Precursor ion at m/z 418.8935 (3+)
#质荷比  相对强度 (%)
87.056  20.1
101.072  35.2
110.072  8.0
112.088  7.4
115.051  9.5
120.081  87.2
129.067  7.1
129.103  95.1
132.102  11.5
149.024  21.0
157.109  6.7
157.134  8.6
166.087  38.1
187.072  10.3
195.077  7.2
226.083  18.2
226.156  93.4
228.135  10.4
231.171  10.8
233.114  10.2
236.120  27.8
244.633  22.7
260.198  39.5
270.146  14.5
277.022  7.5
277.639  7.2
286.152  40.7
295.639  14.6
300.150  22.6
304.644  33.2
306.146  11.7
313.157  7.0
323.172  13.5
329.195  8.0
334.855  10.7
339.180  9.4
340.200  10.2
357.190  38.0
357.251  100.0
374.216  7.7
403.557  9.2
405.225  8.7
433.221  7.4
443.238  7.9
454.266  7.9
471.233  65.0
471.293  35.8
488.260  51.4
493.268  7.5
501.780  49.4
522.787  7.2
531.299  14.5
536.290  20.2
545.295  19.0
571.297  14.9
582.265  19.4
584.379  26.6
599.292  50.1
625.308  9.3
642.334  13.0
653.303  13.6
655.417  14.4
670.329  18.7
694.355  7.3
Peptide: REFKARVDSF
How sure: high
Formula: C56H87N17O16 | Calculated mass: 1253.6517 Da | Bonds covered: 5 of 9 | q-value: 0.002 | Taxon: Homo sapiens
Peak labels:
112.088,imm. R-NH3
120.081,imm. F
166.087,y1
286.152,b2
405.225,a3
433.221,b3
493.268,b8-NH3^2+
501.780,b8^2+
536.290,b9-H2O^2+
545.295,b9^2+
694.355,y6
Likely co-fragmented peptide: REANQAINPKL, charge 3, m/z 418.57; its peaks: y1 132.102, y2 260.198, b3 357.190, y3 357.251, b4 471.233, y4 471.293, y5 584.379, b5 599.292, y6 655.417, b6 670.329

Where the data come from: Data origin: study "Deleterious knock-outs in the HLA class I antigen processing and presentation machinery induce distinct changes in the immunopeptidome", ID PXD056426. Derived from Homo sapiens. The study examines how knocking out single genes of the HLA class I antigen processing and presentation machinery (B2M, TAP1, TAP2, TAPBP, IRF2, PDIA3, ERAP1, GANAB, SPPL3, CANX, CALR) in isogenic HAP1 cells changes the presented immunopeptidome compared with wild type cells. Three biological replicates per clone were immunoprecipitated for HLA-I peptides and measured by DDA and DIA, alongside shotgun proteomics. Sample details: strain: HAP1; material: cultured cells; extract: HLA class I immunopeptides (W6/32 immunoprecipitation). Digestion protocol: none (no protease). Spectra were acquired by HCD fragmentation; the instrument was Q Exactive HF.